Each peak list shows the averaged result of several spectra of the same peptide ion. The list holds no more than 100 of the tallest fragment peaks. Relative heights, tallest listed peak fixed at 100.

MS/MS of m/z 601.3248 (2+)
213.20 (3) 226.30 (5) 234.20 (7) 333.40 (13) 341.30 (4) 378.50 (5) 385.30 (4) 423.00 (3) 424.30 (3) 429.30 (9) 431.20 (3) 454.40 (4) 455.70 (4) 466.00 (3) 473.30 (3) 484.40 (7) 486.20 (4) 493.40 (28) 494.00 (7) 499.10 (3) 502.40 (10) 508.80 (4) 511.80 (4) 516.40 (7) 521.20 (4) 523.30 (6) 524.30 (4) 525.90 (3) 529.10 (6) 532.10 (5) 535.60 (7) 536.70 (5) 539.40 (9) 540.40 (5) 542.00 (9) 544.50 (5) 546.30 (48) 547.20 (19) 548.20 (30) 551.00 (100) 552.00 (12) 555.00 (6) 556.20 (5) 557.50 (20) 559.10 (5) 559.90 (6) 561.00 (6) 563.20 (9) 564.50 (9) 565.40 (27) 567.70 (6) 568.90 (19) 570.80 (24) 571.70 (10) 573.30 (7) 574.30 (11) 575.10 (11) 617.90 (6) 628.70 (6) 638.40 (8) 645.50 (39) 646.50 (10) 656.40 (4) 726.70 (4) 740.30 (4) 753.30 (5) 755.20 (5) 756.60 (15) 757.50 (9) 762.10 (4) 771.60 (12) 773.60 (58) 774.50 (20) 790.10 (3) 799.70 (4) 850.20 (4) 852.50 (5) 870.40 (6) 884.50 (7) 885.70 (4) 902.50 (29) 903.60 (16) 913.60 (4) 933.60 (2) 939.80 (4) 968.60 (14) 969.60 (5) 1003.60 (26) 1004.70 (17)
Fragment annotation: y2+ = 234.20, y3+ = 333.40, y5+ = 546.30, y6+ = 645.50, y7+ = 773.60, y8+ = 902.50, y9+ = 1003.60, y9++ = 502.40, y10++ = 551.00, b4+ = 429.30, b5+ = 557.50, b6+ = 656.40, b9+ = 968.60, y7-NH3+ = 756.60, y8-H2O+ = 884.50, b5-H2O+ = 539.40, b6-H2O+ = 638.40, b8-NH3+ = 852.50, y5+ 13C = 547.20, y6+ 13C = 646.50, y7-NH3+ 13C = 757.50, y7+ 13C = 774.50, y8+ 13C = 903.60, b9+ 13C = 969.60, y9+ 13C = 1004.70
Leading candidate: TPTEQVNVVSK, 0.99
PTMs: none; Monoisotopic mass: 1200.6350 Da; Bonds covered: 8 of 10; Protein: Uncharacterized protein PB1A10.13 (SPAPB1A10.13, Q9HDX7)

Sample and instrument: The sample material stems from Schizosaccharomyces pombe. The peptide ions were fragmented by CID. Fragment m/z values are accurate only to about 0.5.